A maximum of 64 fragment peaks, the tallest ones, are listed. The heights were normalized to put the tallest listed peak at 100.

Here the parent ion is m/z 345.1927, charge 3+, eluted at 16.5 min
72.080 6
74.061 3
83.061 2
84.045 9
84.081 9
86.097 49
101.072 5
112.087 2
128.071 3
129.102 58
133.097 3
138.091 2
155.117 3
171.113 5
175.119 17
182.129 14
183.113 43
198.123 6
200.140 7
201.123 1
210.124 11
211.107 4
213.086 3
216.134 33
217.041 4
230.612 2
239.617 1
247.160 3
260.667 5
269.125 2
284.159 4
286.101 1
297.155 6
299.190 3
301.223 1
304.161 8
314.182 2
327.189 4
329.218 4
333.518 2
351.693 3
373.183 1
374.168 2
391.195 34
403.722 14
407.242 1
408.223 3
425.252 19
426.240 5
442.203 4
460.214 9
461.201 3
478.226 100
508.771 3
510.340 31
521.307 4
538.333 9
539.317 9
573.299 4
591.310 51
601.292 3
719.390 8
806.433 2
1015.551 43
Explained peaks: y1+ = 175.119; y2+ = 304.161; y3+ = 391.195; y4+ = 478.226; y4++ = 239.617; y5+ = 591.310; y7+ = 806.433; y7++ = 403.722; y3-H2O+ = 373.183; y3-NH3+ = 374.168; y4-H2O+ = 460.214; y4-NH3+ = 461.201; y4-H2O++ = 230.612; y5-H2O+ = 573.299; y6-NH3++ = 351.693; b2-H2O+ = 210.124; b2-NH3+ = 211.107; b3-H2O+ = 297.155; b4-H2O+ = 425.252; b4-NH3+ = 426.240; b5-H2O+ = 538.333; b5-NH3+ = 539.317; a1+ = 101.072; a2+ = 200.140; int IS-H2O = 183.113; int SK-H2O = 198.123; int IS = 201.123; int SK = 216.134; int SKI = 329.218; immonium V = 72.080; immonium E-H2O = 84.045; immonium K-NH3 = 84.081; immonium L/I = 86.097; immonium R-NH3 = 112.087
Putative peptide: QVSKISSER
How sure: 0.99
Close rivals: none in contention
Modifications: none | Calculated mass: 1032.5564 Da | Backbone bonds with an ion: 6 of 8 | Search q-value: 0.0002 | Protein match: Ankycorbin (RAI14, Q9P0K7) | Organism: Homo sapiens | Measured neutral mass: 1032.556 Da | Order taken from the database: Q1-V2, S3-K4

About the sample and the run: Taxonomy: Homo sapiens. Sample details: extract: MHC class I immunoprecipitated peptides. Sample preparation did not include digestion with a protease. Run on orbitrap.